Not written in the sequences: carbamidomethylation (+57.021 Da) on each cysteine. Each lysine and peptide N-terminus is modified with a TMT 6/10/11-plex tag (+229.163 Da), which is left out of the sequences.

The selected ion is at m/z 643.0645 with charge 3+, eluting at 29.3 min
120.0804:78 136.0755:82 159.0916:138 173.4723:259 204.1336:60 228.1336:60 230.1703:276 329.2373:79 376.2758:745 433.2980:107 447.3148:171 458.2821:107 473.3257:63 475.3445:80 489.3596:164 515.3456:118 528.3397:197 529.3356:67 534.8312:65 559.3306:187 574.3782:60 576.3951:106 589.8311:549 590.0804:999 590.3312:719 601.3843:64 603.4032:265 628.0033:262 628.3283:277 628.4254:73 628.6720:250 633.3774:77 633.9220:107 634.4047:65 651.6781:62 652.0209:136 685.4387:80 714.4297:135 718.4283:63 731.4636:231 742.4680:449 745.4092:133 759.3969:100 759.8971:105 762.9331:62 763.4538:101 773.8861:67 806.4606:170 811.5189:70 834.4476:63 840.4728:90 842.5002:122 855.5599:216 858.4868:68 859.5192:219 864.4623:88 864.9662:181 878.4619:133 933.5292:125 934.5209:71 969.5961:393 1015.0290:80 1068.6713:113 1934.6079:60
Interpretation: VSVLGGLNVQQNIK - 99%
Theoretical neutral mass: 1926.1668 Da
Explained intensity: 34%
Cleavages seen: 12 of 13
Source protein: C-type lectin domain-containing protein (CHLRE_01g002861v5, A0A2K3E4Z2)
Protein positions: 1937-1950
Stretches of unproven order: S2-V3
Peak identities:
120.0804 78 ?
136.0755 82 ?
159.0916 138 ?
173.4723 259 ?
204.1336 60 ?
228.1336 60 int LGG
230.1703 276 cleaved tag
329.2373 79 b1
376.2758 745 y1
433.2980 107 ?
447.3148 171 ?
458.2821 107 ?
473.3257 63 ?
475.3445 80 ?
489.3596 164 y2
515.3456 118 b3
528.3397 197 ?
529.3356 67 ?
534.8312 65 ?
559.3306 187 ?
574.3782 60 ?
576.3951 106 ?
589.8311 549 ?
590.0804 999 ?
590.3312 719 ?
601.3843 64 ?
603.4032 265 y3
628.0033 262 ?
628.3283 277 ?
628.4254 73 b4
628.6720 250 ?
633.3774 77 ?
633.9220 107 ?
634.4047 65 ?
651.6781 62 ?
652.0209 136 ?
685.4387 80 b5
714.4297 135 y4-NH3
718.4283 63 ?
731.4636 231 y4
742.4680 449 b6
745.4092 133 ?
759.3969 100 ?
759.8971 105 ?
762.9331 62 ?
763.4538 101 ?
773.8861 67 ?
806.4606 170 ?
811.5189 70 ?
834.4476 63 ?
840.4728 90 ?
842.5002 122 y5-NH3
855.5599 216 b7
858.4868 68 ?
859.5192 219 y5
864.4623 88 ?
864.9662 181 ?
878.4619 133 ?
933.5292 125 ?
934.5209 71 ?
969.5961 393 b8
1015.0290 80 ?
1068.6713 113 b9
1934.6079 60 ?

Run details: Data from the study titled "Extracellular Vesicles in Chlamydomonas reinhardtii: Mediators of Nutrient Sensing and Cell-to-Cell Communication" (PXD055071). This one is from Chlamydomonas reinhardtii. Experimental condition: material: extracellular vesicles from culture medium. The proteins were cleaved with trypsin. Which instrument and fragmentation? Orbitrap Fusion and HCD.